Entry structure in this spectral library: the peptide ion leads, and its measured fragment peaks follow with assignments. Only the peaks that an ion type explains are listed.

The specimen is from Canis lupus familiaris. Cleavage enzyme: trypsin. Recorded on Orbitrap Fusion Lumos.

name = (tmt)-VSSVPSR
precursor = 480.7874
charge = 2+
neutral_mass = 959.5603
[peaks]
productMz = 112.0869, h = 4, assignment = imm(R-NH3);
productMz = 158.0926, h = 10, assignment = y1-NH3;
productMz = 175.1181, h = 100, assignment = y1;
productMz = 185.0919, h = 10, assignment = internal PS;
productMz = 230.1699, h = 57, assignment = whole tag;
productMz = 301.2437, h = 16, assignment = a1;
productMz = 329.2378, h = 17, assignment = b1;
productMz = 342.1771, h = 56, assignment = y3-NH3;
productMz = 359.2036, h = 19, assignment = y3;
productMz = 458.2766, h = 7, assignment = y4;
productMz = 471.7811, h = 13, assignment = parent-H2O++;
productMz = 475.3081, h = 8, assignment = a3;
productMz = 485.2933, h = 10, assignment = b3-H2O;
productMz = 503.3028, h = 51, assignment = b3;
productMz = 545.3046, h = 6, assignment = y5;
productMz = 574.3763, h = 25, assignment = a4;
productMz = 584.3586, h = 14, assignment = b4-H2O;
productMz = 602.3730, h = 39, assignment = b4;
productMz = 632.3361, h = 31, assignment = y6
How sure: 0.95

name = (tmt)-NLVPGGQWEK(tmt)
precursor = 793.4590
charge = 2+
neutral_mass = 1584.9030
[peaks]
productMz = 230.1698, h = 51, assignment = whole tag;
productMz = 316.2178, h = 7, assignment = a1;
productMz = 340.1612, h = 7, assignment = internal PGGQ;
productMz = 344.2128, h = 49, assignment = b1;
productMz = 376.2760, h = 26, assignment = y1;
productMz = 429.3023, h = 21, assignment = a2;
productMz = 457.2974, h = 73, assignment = b2;
productMz = 505.3185, h = 16, assignment = y2;
productMz = 515.7791, h = 3, assignment = y7++;
productMz = 528.3710, h = 19, assignment = a3;
productMz = 556.3662, h = 52, assignment = b3;
productMz = 655.2827, h = 7, assignment = internal PGGQWE;
productMz = 691.3985, h = 14, assignment = y3;
productMz = 819.4641, h = 4, assignment = y4;
productMz = 895.5285, h = 4, assignment = b7;
productMz = 933.4982, h = 8, assignment = y6;
productMz = 1030.5522, h = 100, assignment = y7
How sure: 0.99

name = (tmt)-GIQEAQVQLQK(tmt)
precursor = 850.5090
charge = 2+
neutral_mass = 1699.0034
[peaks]
productMz = 228.1338, h = 5, assignment = internal QV;
productMz = 230.1700, h = 100, assignment = whole tag;
productMz = 259.1966, h = 7, assignment = a1;
productMz = 287.1918, h = 24, assignment = b1;
productMz = 371.1927, h = 5, assignment = internal IQE;
productMz = 372.2811, h = 22, assignment = a2;
productMz = 376.2761, h = 48, assignment = y1;
productMz = 400.2764, h = 24, assignment = b2;
productMz = 486.3263, h = 6, assignment = y2-H2O;
productMz = 487.3085, h = 13, assignment = y2-NH3;
productMz = 500.3405, h = 8, assignment = a3;
productMz = 504.3360, h = 25, assignment = y2;
productMz = 528.3337, h = 27, assignment = b3;
productMz = 617.4195, h = 32, assignment = y3;
productMz = 629.3842, h = 15, assignment = a4;
productMz = 657.3790, h = 46, assignment = b4;
productMz = 700.4228, h = 15, assignment = a5;
productMz = 728.4169, h = 35, assignment = b5;
productMz = 745.4775, h = 28, assignment = y4;
productMz = 828.4810, h = 9, assignment = a6;
productMz = 841.5034, h = 6, assignment = parent-H2O++;
productMz = 841.9973, h = 22, assignment = parent-NH3++;
productMz = 844.5477, h = 23, assignment = y5;
productMz = 856.4760, h = 70, assignment = b6;
productMz = 927.5529, h = 7, assignment = a7;
productMz = 955.5464, h = 34, assignment = b7;
productMz = 972.6057, h = 14, assignment = y6;
productMz = 1043.6447, h = 21, assignment = y7;
productMz = 1083.6034, h = 35, assignment = b8;
productMz = 1172.6919, h = 13, assignment = y8;
productMz = 1196.6820, h = 17, assignment = b9;
productMz = 1283.7180, h = 9, assignment = y9-NH3;
productMz = 1300.7504, h = 10, assignment = y9;
productMz = 1324.7483, h = 9, assignment = b10
How sure: 0.99

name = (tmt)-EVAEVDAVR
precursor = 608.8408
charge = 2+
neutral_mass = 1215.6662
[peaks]
productMz = 143.1171, h = 6, assignment = internal VA-CO;
productMz = 158.0918, h = 10, assignment = y1-NH3;
productMz = 171.1126, h = 6, assignment = internal VA;
productMz = 175.1181, h = 65, assignment = y1;
productMz = 230.1690, h = 42, assignment = whole tag;
productMz = 257.1601, h = 15, assignment = y2-NH3;
productMz = 331.2173, h = 17, assignment = a1;
productMz = 345.2228, h = 100, assignment = y3;
productMz = 359.2112, h = 41, assignment = b1;
productMz = 430.2850, h = 8, assignment = a2;
productMz = 458.2788, h = 21, assignment = b2;
productMz = 460.2494, h = 7, assignment = y4;
productMz = 529.3163, h = 27, assignment = b3;
productMz = 559.3179, h = 13, assignment = y5;
productMz = 630.3630, h = 9, assignment = a4;
productMz = 658.3579, h = 76, assignment = b4;
productMz = 757.4250, h = 17, assignment = b5;
productMz = 759.3987, h = 16, assignment = y7;
productMz = 858.4651, h = 27, assignment = y8;
productMz = 872.4521, h = 95, assignment = b6;
productMz = 943.4876, h = 49, assignment = b7
How sure: 0.99

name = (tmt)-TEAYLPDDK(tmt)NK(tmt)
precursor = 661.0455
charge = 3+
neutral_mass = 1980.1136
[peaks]
productMz = 230.1706, h = 100, assignment = whole tag;
productMz = 303.2237, h = 6, assignment = a1;
productMz = 331.2186, h = 12, assignment = b1;
productMz = 376.2763, h = 23, assignment = y1;
productMz = 432.2671, h = 7, assignment = a2;
productMz = 460.2612, h = 22, assignment = b2;
productMz = 490.3196, h = 9, assignment = y2;
productMz = 531.2983, h = 35, assignment = b3;
productMz = 644.3883, h = 13, assignment = y7++;
productMz = 666.3668, h = 11, assignment = a4;
productMz = 694.3627, h = 53, assignment = b4;
productMz = 779.4503, h = 8, assignment = a5;
productMz = 807.4467, h = 34, assignment = b5;
productMz = 847.5789, h = 50, assignment = y3;
productMz = 962.6062, h = 41, assignment = y4;
productMz = 1134.5527, h = 12, assignment = b8;
productMz = 1174.6862, h = 63, assignment = y6;
productMz = 1287.7633, h = 5, assignment = y7;
productMz = 1450.8320, h = 7, assignment = y8;
productMz = 1521.8722, h = 9, assignment = y9;
productMz = 1605.8573, h = 5, assignment = b10
How sure: 0.99

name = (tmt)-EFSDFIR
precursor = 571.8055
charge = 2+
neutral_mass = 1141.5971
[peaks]
productMz = 112.0866, h = 3, assignment = imm(R-NH3);
productMz = 120.0805, h = 13, assignment = imm(F);
productMz = 158.0926, h = 5, assignment = y1-NH3;
productMz = 175.1186, h = 38, assignment = y1;
productMz = 230.1697, h = 32, assignment = whole tag;
productMz = 271.1763, h = 6, assignment = y2-NH3;
productMz = 331.2182, h = 8, assignment = a1;
productMz = 359.2126, h = 15, assignment = b1;
productMz = 418.2427, h = 5, assignment = y3-NH3;
productMz = 435.2718, h = 43, assignment = y3;
productMz = 506.2805, h = 5, assignment = b2;
productMz = 562.7994, h = 4, assignment = parent-H2O++;
productMz = 593.3122, h = 8, assignment = b3;
productMz = 708.3414, h = 100, assignment = b4;
productMz = 784.3998, h = 11, assignment = y6;
productMz = 827.4142, h = 7, assignment = a5;
productMz = 855.4092, h = 34, assignment = b5;
productMz = 940.5013, h = 5, assignment = a6;
productMz = 968.4879, h = 4, assignment = b6
How sure: 0.90